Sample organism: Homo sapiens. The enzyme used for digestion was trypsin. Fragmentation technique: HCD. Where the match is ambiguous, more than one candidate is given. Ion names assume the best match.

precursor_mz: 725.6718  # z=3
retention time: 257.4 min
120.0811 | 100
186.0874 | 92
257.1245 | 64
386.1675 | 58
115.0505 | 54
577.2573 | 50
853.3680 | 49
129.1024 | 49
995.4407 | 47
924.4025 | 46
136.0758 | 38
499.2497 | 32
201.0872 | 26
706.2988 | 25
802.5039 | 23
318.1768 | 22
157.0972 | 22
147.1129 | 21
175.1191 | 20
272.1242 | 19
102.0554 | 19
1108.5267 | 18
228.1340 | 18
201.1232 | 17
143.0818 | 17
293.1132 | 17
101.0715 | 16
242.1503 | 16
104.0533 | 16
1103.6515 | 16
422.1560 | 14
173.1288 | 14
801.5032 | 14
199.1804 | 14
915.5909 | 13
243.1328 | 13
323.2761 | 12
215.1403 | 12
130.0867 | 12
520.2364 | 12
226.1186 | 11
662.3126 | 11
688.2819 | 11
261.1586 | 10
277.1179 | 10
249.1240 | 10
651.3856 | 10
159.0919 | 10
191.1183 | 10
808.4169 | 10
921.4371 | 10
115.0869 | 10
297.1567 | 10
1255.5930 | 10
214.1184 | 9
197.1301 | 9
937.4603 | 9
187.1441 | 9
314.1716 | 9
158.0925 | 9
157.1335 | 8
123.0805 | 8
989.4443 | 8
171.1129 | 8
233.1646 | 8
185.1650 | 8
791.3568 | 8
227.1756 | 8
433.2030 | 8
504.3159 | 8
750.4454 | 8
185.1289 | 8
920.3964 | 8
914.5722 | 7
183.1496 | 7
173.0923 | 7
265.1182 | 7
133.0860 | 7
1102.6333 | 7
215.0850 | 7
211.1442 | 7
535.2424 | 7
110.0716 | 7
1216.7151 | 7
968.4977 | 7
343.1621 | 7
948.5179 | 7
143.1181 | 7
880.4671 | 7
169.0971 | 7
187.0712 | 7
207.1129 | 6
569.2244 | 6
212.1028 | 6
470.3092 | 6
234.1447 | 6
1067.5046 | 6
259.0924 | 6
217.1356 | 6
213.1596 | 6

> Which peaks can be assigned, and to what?
ion	m/z
imm. E	102.0554
b1	115.0505
int AA-CO	115.0869
imm. F	120.0811
y1-H2O	129.1024
y1-NH3	130.0867
imm. Y	136.0758
int AA	143.0818
y1	147.1129
int LA-CO	157.1335
a2	158.0925
int AE-CO	173.0923
int LA	185.1289
b2	186.0874
int EG	187.0712
int AE	201.0872
int EI-CO	215.1403
int EI	243.1328
int EF-CO	249.1240
b3	257.1245
int EE	259.0924
y2	261.1586
int YE-CO	265.1182
int AAE	272.1242
int EF	277.1179
int YE	293.1132
int AEI	314.1716
y3	318.1768
b4	386.1675
int YEE	422.1560
y4	433.2030
b5	499.2497
y5	520.2364
int EIYE	535.2424
int YEEF	569.2244
y6	577.2573
b6	662.3126
y7	706.2988
b7	791.3568
y8	853.3680
b8	920.3964
y9	924.4025
y10	995.4407
y11	1108.5267
y12	1255.5930

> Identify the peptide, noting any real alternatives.
(carb)-AAAEIYEEFLAAFEGSDGNK (0.99)